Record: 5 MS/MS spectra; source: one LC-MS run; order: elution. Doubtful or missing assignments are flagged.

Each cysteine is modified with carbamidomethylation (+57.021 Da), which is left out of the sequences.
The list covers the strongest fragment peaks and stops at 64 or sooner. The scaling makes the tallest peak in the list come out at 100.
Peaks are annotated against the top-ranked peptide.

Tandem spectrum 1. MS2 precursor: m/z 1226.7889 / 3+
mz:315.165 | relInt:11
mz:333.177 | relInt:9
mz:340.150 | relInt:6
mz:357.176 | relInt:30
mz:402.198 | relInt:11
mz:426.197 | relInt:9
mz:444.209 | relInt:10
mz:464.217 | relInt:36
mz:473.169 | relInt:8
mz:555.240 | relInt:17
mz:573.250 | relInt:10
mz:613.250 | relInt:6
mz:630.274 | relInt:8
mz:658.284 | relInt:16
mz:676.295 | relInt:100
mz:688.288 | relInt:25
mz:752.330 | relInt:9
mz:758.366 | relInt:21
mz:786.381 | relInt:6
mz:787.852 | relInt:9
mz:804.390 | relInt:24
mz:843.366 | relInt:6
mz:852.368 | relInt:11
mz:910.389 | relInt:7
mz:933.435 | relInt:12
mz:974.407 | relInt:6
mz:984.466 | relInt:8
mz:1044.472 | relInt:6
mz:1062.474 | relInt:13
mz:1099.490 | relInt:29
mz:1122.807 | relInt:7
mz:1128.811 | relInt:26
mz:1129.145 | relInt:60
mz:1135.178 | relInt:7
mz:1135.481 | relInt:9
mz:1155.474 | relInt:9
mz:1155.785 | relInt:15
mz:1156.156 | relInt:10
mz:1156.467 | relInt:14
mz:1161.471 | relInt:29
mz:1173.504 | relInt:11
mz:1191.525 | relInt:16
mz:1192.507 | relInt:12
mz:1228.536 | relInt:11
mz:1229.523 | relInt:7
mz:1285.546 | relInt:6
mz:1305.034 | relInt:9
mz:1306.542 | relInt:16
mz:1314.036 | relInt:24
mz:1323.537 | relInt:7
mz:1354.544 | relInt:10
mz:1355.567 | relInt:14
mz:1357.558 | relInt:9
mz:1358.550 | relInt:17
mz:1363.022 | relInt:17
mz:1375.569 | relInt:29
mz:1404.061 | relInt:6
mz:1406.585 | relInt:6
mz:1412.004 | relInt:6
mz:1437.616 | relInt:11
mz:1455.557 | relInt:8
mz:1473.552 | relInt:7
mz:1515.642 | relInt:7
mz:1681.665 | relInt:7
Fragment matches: y3 = 333.177; y4 = 464.217; y6 = 676.295; y7 = 804.390; y8 = 933.435; y9 = 1062.474; y10 = 1191.525; y11 = 1306.542; y12 = 1473.552; b3 = 357.176; b4 = 444.209; b5 = 573.250; b6 = 630.274; b7 = 758.366; b9 = 984.466; b10 = 1099.490; b11 = 1228.536; b12 = 1285.546; y3-18 = 315.165; y6-18 = 658.284; y7-18 = 786.381; y9-18 = 1044.472; y10-18 = 1173.504; y12-98 = 1375.569; y12-98^2+ = 688.288; y13-98^2+ = 752.330; y14-98^2+ = 787.852; y15-98^2+ = 852.368; y17-98^2+ = 974.407; y24-98^2+ = 1412.004; b3-17 = 340.150; b4-18 = 426.197; b5-18 = 555.240; b6-17 = 613.250; int. SEGK = 402.198; int. PDME = 473.169
Match: NLESEGKPEDEGS[Phospho]T[Phospho]EDEAKS[Phospho]DEEEKPDMEGK (95%)
Modifications: phosphorylation on S13, phosphorylation on T14 and phosphorylation on S20

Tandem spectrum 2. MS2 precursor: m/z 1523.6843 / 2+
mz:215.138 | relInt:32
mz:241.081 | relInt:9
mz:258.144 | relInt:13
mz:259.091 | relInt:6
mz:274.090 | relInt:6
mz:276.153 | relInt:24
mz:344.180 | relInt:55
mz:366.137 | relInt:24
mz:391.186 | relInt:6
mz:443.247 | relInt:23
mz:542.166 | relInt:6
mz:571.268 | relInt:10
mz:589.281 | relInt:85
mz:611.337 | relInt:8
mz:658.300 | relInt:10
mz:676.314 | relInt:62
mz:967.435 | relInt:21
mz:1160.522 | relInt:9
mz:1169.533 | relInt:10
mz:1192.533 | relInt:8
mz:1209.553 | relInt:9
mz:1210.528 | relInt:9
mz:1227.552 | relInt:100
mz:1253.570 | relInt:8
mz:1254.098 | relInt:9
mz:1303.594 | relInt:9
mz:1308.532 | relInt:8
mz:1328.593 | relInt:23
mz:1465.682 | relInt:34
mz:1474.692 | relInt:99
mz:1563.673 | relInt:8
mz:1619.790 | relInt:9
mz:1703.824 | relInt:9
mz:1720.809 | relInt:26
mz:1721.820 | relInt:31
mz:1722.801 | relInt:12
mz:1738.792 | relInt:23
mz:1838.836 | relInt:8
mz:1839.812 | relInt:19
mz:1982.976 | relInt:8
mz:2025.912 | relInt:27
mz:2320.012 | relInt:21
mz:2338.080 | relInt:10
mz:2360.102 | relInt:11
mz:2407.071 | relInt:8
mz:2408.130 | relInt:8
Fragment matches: y2 = 276.153; y3 = 391.186; y5 = 589.281; y6 = 676.314; y8 = 967.435; y10 = 1227.552; y11 = 1328.593; y12 = 1465.682; y17 = 1838.836; b2 = 215.138; b3 = 344.180; b4 = 443.247; y2-18 = 258.144; y5-18 = 571.268; y6-18 = 658.300; y10-18 = 1209.553; y10-17 = 1210.528; y22-98 = 2320.012; y22-98^2+ = 1160.522; y23-98 = 2407.071; y24-98^2+ = 1253.570; b6-18 = 611.337; b16-18 = 1563.673; b18-98 = 1721.820; b23-98 = 2360.102; precursor-98^2+ = 1474.692
Match: TLEVVSPS[Phospho]Q[Deamidated]SVTGSAGHTPYYQSPTDEK (90%)
Modifications: phosphorylation on S8 and deamidation on Q9

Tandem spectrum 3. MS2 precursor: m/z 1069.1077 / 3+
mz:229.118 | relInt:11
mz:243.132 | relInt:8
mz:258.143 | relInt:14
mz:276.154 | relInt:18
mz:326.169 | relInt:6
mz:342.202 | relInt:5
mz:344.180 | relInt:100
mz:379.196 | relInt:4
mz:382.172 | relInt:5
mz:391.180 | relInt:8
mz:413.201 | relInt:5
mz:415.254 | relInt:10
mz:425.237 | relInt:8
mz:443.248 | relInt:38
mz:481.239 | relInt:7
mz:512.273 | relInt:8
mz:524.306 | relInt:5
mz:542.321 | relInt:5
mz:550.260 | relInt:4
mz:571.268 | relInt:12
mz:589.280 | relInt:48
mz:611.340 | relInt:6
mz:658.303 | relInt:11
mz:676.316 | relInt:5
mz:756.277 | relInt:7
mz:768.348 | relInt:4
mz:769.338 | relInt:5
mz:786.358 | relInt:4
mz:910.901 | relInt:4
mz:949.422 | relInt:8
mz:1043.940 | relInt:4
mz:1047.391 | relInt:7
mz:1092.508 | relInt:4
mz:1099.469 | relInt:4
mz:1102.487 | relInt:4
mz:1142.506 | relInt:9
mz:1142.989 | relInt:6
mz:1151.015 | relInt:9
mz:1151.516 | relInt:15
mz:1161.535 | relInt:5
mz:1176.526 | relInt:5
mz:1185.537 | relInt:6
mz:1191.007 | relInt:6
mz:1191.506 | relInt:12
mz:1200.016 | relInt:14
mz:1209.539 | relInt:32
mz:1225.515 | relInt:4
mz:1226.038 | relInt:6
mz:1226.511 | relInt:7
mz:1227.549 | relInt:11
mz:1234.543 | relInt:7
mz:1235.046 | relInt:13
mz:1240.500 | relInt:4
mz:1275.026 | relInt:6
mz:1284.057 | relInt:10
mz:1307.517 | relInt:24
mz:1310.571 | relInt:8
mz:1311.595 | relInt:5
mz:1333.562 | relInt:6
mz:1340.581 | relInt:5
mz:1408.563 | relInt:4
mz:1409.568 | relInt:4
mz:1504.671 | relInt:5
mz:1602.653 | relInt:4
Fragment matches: y2 = 276.154; y3 = 391.180; y5 = 589.280; y6 = 756.277; y8 = 1047.391; y10 = 1307.517; y11 = 1408.563; y13 = 1602.653; b3 = 344.180; b4 = 443.248; b5 = 542.321; b22^2+ = 1225.515; y2-18 = 258.143; y5-18 = 571.268; y6-98 = 658.303; y7-98 = 786.358; y8-98 = 949.422; y10-98 = 1209.539; y13-98 = 1504.671; y17-98^2+ = 910.901; y19-98^2+ = 1043.940; y22-98^2+ = 1200.016; b3-18 = 326.169; b4-18 = 425.237; b5-18 = 524.306; b6-98 = 611.340; b22-98^2+ = 1176.526; a4 = 415.254; int. EV = 229.118; int. LE = 243.132; int. LEV = 342.202; y11 isotope = 1409.568
Match: TLEVVS[Phospho]PSQS[Phospho]VTGSAGHTPYYQS[Phospho]PTDEK (75%); alternatively TLEVVS[Phospho]PS[Phospho]QSVTGSAGHTPYYQS[Phospho]PTDEK (10%); alternatively TLEVVS[Phospho]PSQSVTGS[Phospho]AGHTPYYQS[Phospho]PTDEK (5%)

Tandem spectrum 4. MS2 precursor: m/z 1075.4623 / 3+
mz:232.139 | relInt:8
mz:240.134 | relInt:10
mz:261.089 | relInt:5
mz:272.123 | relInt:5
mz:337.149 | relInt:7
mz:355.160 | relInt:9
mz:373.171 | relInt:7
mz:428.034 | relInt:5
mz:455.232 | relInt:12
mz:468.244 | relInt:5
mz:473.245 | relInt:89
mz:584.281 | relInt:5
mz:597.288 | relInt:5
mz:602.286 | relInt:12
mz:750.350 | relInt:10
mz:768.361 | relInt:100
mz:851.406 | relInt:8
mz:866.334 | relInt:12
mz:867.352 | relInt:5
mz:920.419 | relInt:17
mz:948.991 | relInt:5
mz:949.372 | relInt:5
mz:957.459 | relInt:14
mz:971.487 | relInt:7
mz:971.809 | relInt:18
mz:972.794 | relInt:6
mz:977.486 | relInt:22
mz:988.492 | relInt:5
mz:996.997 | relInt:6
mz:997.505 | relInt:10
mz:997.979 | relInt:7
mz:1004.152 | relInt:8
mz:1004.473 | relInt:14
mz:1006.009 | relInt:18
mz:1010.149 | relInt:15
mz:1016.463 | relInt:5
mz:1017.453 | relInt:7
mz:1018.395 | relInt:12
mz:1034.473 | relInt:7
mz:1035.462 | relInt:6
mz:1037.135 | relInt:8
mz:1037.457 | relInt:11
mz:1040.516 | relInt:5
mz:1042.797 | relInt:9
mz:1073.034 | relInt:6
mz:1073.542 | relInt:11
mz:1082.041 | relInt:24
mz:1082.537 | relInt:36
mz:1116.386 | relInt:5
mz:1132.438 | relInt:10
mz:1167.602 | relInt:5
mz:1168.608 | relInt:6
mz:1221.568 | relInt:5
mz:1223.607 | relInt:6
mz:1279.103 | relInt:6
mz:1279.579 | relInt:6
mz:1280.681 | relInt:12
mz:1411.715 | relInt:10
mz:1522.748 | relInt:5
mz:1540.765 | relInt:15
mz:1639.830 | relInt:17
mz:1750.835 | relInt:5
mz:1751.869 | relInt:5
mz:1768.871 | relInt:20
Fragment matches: y2 = 232.139; y5 = 473.245; y6 = 602.286; y8 = 866.334; b3 = 272.123; b4 = 373.171; b9 = 957.459; b11 = 1167.602; b12 = 1280.681; b13 = 1411.715; b14 = 1540.765; b15 = 1639.830; b16 = 1768.871; b17^2+ = 948.991; b18^2+ = 1006.009; y5-18 = 455.232; y6-18 = 584.281; y8-98 = 768.361; y9-98 = 949.372; b4-18 = 355.160; b5-18 = 468.244; b6-18 = 597.288; b14-18 = 1522.748; b18-18^2+ = 996.997; b19-98^2+ = 1040.516; precursor-98^3+ = 1042.797; int. ME = 261.089; b18-18^2+ isotope = 997.505; b11 isotope = 1168.608
Match: EAATLEGERPLLMEVEKNS[Phospho]T[Phospho]PS[Phospho]EPGSGR (98%)
Modifications: phosphorylation on S19, phosphorylation on T20 and phosphorylation on S22

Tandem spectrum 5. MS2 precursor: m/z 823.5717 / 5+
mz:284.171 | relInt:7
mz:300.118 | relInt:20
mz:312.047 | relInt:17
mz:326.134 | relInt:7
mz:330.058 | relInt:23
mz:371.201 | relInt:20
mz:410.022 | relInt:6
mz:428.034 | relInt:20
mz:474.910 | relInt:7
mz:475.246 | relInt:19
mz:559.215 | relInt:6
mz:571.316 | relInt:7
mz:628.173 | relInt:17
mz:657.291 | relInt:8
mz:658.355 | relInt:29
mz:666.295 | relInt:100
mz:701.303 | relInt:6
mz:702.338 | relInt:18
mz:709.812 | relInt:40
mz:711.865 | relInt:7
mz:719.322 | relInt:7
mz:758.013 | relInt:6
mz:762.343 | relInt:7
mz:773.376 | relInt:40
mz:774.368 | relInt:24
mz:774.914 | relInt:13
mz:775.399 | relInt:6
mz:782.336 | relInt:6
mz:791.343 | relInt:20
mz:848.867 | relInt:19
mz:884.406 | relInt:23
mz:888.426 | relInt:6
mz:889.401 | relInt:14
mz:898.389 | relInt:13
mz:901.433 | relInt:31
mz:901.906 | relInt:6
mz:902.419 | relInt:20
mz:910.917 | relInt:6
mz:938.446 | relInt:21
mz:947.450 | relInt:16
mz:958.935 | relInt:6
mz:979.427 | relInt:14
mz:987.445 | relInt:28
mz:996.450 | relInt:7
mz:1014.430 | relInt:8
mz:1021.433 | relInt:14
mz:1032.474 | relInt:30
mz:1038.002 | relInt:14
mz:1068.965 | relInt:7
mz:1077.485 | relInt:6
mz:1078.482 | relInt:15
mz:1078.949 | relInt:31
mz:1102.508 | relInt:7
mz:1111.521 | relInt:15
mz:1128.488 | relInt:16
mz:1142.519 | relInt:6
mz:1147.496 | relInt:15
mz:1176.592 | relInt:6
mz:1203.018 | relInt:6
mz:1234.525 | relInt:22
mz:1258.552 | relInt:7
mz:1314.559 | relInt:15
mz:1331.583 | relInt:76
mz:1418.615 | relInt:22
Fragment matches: y2 = 284.171; y3 = 371.201; y5 = 571.316; y6 = 658.355; y7 = 773.376; y8 = 901.433; y9 = 1032.474; y10 = 1147.496; y11 = 1234.525; y12 = 1331.583; y12^2+ = 666.295; y13 = 1418.615; y13^2+ = 709.812; y14^2+ = 791.343; y16^2+ = 898.389; y8-17 = 884.406; y12-17 = 1314.559; y12-18^2+ = 657.291; y13-17^2+ = 701.303; y14-18^2+ = 782.336; y22-18^2+ = 1203.018; b5-17 = 628.173; b17-17^2+ = 901.906; b18-17^2+ = 958.935; b19-17^2+ = 987.445; int. PSD = 300.118; int. PSDMQ = 559.215
Match: QS[Phospho]PDHPTVGAGVLHITENGPTEVDYSPSDMQDSSLSHK with an M+1 precursor (60%); alternatively QSPDHPT[Phospho]VGAGVLHITEN[Deamidated]GPTEVDYSPSDMQDSSLSHK (15%); alternatively Q[Deamidated]SPDHPT[Phospho]VGAGVLHITENGPTEVDYSPSDMQDSSLSHK (10%)

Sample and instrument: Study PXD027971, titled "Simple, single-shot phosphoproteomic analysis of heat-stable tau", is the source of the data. Organisms in this study: Macaca mulatta and Rattus norvegicus. Digested with trypsin. Instrument of acquisition: Q Exactive.